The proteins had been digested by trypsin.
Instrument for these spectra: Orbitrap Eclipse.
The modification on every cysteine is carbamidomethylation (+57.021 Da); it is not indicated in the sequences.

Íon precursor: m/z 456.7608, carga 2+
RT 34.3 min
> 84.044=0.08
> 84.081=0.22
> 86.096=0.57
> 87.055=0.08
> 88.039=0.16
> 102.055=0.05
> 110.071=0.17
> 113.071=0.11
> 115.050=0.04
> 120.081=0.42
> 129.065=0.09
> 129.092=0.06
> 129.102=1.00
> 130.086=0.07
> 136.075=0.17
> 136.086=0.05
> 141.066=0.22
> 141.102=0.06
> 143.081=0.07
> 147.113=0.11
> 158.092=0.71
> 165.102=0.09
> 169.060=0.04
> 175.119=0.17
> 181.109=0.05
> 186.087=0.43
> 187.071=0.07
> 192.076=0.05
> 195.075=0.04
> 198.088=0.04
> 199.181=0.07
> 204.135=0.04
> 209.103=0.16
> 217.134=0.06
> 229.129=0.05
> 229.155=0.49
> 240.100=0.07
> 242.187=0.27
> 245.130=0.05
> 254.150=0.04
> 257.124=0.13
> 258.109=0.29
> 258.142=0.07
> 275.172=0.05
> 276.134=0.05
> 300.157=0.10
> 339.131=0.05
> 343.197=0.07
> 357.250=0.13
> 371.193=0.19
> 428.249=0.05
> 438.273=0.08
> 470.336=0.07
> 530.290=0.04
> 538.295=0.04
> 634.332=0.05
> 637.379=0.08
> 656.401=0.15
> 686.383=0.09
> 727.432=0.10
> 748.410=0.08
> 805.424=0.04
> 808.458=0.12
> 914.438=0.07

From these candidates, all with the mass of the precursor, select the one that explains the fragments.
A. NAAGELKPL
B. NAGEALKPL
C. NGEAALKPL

Chosen: A (NAAGELKPL). b and y ion matches: 7 for A, 5 for B and 3 for C.

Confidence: 99%
Explained peaks:
- Imm-E-18, 84.044
- Imm-K-17, 84.081
- Imm-L/I, 86.096
- a1, 87.055
- Imm-E, 102.055
- a2, 158.092
- b2-17, 169.060
- b2, 186.087
- a3, 229.129
- y2, 229.155
- b3-17, 240.100
- b3, 257.124
- int. AGE, 258.109
- int. GEL, 300.157
- y3, 357.250
- int. AGEL, 371.193
- int. GELK, 428.249
- y4, 470.336
- y6, 656.401
- y7, 727.432